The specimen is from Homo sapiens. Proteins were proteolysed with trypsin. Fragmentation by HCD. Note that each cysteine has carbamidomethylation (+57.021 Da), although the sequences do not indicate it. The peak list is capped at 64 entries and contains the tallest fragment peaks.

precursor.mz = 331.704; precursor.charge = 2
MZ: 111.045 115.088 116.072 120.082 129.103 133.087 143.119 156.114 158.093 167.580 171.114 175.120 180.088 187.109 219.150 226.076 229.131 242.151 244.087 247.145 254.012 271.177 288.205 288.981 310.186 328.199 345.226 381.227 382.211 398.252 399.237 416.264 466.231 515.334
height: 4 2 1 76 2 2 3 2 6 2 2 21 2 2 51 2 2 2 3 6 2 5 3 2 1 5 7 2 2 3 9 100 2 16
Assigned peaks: immonium F 120.082, int(VA-CO) 143.119, y1-NH3 158.093, int(VA) 171.114, y1 175.120, a2 219.150, int(AGL) 242.151, b2 247.145, y2-NH3 271.177, y2 288.205, y3-NH3 328.199, y3 345.226, y4-H2O 398.252, y4-NH3 399.237, y4 416.264, y5 515.334
Proposed sequence: FVAGLR
ID confidence: confident
Chemical formula: C31H51N9O7
Share of listed intensity explained: 89%
Protein match: Suppressor APC domain-containing protein 2 (SAPCD2, Q86UD0)
Location: 87-92
Observed mass: 661.393 Da
Order taken from the database: none